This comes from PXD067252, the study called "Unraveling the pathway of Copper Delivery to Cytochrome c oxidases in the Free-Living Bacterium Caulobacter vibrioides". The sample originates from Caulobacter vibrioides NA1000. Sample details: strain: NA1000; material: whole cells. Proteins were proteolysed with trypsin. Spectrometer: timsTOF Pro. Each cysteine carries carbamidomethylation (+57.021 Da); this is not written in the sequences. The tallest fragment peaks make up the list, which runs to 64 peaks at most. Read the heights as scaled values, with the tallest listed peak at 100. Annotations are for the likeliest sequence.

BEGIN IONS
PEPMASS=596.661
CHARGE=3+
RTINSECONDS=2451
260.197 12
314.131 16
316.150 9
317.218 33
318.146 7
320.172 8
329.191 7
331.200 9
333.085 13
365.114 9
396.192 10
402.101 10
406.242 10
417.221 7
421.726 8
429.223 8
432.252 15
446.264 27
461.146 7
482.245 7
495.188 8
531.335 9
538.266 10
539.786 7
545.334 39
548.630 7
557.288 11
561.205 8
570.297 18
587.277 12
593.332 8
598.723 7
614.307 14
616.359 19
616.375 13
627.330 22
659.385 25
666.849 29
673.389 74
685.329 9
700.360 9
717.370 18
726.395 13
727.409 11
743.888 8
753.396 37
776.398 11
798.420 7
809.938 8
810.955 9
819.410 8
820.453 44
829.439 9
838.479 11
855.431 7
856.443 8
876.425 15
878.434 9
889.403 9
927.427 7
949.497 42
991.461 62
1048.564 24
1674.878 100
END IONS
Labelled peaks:
- y2, 260.197
- y3, 317.218
- y4, 446.264
- y5, 545.334
- y6, 616.359
- y7, 673.389
- y8, 820.453
- y9, 949.497
- y10, 1048.564
- y12²⁺, 666.849
- y13²⁺, 717.370
- y16, 1674.878
- b6, 593.332
- y14-H2O²⁺, 743.888
- y16-NH3²⁺, 829.439
Call: LGIATHFVEFGAVEGLK
P(correct): 0.99
Calculated monoisotopic mass: 1786.9618 Da | Bonds covered: 13 of 16 | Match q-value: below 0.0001 | Source protein: 3-hydroxyisobutyryl-CoA hydrolase (CCNA_01414, A0A0H3C7V7) | Protein's organism: Caulobacter vibrioides | Observed mass: 1786.961 Da